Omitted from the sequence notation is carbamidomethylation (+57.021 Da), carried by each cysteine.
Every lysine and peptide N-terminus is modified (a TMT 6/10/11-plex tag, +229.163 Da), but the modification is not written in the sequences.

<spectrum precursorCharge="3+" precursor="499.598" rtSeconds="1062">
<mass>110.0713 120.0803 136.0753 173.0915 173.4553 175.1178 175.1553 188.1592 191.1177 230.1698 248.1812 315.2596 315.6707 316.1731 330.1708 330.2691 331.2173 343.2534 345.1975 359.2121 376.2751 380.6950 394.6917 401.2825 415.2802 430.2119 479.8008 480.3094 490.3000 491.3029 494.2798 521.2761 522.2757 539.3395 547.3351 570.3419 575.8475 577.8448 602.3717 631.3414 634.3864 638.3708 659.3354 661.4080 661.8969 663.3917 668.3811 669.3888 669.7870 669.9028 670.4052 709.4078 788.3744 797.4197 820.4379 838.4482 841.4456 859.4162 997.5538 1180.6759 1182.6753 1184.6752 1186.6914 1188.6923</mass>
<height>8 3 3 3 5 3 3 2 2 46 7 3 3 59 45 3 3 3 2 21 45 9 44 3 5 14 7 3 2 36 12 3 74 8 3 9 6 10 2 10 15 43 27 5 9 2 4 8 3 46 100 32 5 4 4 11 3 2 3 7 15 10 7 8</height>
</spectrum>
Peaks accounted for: 376.28 y1 +K, 491.30 y2 +D, 638.37 y3 +F, 709.41 y4 +A, 838.45 y5 +E, 359.21 b1 +E, 522.28 b2 +Y, 659.34 b3 +H, 330.17 b3^2+, 788.37 b4 +E, 394.69 b4^2+, 859.42 b5 +A, 430.21 b5^2+, 820.44 y5-H2O, 331.22 a1, 494.28 a2, 631.34 a3, 110.07 immonium H, 120.08 immonium F, 136.08 immonium Y, 230.17 whole tag
Best match: EYHEAFDK
Certainty: 99%
Mods: only the fixed ones
Molecular formula: C63[13C]8H103N13[15N]2O20
Calculated mass: 1495.7713 Da
Measured neutral mass: 1495.772 Da

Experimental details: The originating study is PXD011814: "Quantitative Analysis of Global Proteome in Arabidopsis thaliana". Sample organism: Arabidopsis thaliana. Recorded for this sample: material: seedling. Proteolysis: trypsin. The mass spectrometer used was Q Exactive, with HCD as the fragmentation method.